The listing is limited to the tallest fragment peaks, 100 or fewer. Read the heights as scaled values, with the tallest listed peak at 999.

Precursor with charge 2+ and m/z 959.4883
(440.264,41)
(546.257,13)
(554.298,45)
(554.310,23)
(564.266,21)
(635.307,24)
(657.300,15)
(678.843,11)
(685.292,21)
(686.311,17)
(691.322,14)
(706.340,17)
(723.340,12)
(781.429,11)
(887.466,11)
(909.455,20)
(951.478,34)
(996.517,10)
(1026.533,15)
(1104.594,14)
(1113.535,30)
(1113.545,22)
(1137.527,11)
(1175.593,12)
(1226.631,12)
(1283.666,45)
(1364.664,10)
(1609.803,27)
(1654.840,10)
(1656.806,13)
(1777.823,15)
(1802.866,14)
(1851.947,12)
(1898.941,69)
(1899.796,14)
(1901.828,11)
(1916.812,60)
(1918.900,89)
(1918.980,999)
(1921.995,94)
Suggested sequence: VYVSN[+0.9840]AGLSNMNINPAPR (confidence 45%) or anything else (confidence 55%)
Fragment ions: 440.264 y4, 554.310 y5, 781.429 y7, 1026.533 y9, 1113.545 y10, 1226.631 y11, 1283.666 y12, 564.266 b5, 635.307 b6, 1137.527 b11, 1364.664 b13, 546.257 b5-H2O

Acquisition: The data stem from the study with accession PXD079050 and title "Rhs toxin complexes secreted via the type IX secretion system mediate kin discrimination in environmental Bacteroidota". Species: Chryseobacterium nematophagum. Sample conditions: material: culture supernatant (secreted proteins); time: overnight culture; extract: TCA precipitation. The digestion used trypsin. Spectra from timsTOF HT.